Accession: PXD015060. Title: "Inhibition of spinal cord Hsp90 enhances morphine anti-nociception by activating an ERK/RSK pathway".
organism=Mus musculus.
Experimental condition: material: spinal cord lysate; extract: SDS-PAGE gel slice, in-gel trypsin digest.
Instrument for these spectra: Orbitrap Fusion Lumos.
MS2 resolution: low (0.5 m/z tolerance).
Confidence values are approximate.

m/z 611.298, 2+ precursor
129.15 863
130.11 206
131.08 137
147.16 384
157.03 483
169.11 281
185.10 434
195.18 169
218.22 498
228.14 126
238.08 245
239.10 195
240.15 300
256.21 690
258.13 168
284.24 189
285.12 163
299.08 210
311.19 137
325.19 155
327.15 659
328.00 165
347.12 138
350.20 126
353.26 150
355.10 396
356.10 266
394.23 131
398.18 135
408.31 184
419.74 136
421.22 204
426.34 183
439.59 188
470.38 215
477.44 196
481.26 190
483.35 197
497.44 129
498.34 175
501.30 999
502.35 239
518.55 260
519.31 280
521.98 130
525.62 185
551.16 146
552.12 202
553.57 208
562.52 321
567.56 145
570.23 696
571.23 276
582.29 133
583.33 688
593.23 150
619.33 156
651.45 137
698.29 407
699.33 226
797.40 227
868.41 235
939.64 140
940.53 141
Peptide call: SPAAVKS(ph)PGEAK
Conf.: very strong
Calculated mass: 1220.5802 Da | Share of listed intensity explained: 50% | Bond coverage: 8 of 11 | Neutral mass: 1220.581 Da | Residues the ladder does not order: S1-P2, K6-S7, P8-G9
Marked peaks:
- 501.30: y5
- 129.15: y1-H2O
- 570.23: y6-H3PO4
- 256.21: b3
- 327.15: b4
- 218.22: y2
- 157.03: a2
- 185.10: b2
- 698.29: y7-H3PO4
- 147.16: y1
- 562.52: prec-H3PO4++
- 571.23: y6-H3PO4 13C
- 238.08: b3-H2O
- 502.35: y5 13C
- 797.40: y8-H3PO4
- 699.33: y7-H3PO4 13C
- 408.31: b5-H2O
- 426.34: b5
- 939.64: y10-H3PO4
- 347.12: y3
- 228.14: a3